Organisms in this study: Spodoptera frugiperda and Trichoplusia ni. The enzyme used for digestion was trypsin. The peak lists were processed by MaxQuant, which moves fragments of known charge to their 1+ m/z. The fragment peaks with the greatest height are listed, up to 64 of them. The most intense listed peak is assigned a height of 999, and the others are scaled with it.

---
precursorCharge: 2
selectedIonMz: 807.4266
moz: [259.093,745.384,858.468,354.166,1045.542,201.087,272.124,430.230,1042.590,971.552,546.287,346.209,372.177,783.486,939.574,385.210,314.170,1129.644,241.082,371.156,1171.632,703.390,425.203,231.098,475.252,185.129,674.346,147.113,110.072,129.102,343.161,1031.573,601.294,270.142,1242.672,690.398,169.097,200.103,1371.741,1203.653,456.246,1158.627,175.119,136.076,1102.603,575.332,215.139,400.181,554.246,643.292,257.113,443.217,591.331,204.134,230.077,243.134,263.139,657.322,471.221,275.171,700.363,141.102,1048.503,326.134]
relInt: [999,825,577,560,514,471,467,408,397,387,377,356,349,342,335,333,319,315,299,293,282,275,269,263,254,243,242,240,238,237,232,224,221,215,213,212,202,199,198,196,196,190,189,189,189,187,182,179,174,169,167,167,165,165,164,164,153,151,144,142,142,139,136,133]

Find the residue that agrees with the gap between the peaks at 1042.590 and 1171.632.
For a gap of 129.042, the match is glutamate (E), with residue mass 129.043.

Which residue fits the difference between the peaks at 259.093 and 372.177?
Peak-to-peak difference 113.084; matches leucine or isoleucine (L/I), residue mass 113.084.

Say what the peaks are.
* 259.093 = b2
* 745.384 = y7
* 858.468 = y8
* 354.166 = b3-H2O
* 201.087 = int. AE
* 272.124 = int. AEA
* 1042.590 = y10
* 971.552 = y9
* 546.287 = y5
* 346.209 = y3
* 372.177 = b3
* 385.210 = int. LAEA
* 314.170 = int. ELA
* 241.082 = b2-H2O
* 1171.632 = y11
* 425.203 = b4-H2O
* 231.098 = a2
* 475.252 = y4
* 185.129 = int. LA
* 674.346 = y6
* 147.113 = y1
* 129.102 = y1-H2O
* 1242.672 = y12
* 200.103 = int. AQ
* 215.139 = int. EL-CO
* 400.181 = int. AQAE
* 554.246 = b5-H2O
* 643.292 = b6
* 443.217 = b4
* 243.134 = int. EL
* 657.322 = y6-NH3
* 275.171 = y2

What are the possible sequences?
* EELAEALIAQAEAQK, probability 99%

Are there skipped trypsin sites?
The peptide contains none.

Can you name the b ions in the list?
b2, b3, b4 and b6.

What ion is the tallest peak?
m/z 259.093 is assigned as b2, that is, the first 2 residues (EE), charge 1+.

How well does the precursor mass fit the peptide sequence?
With a calculated m/z of 807.4227, the error comes to +4.8 ppm.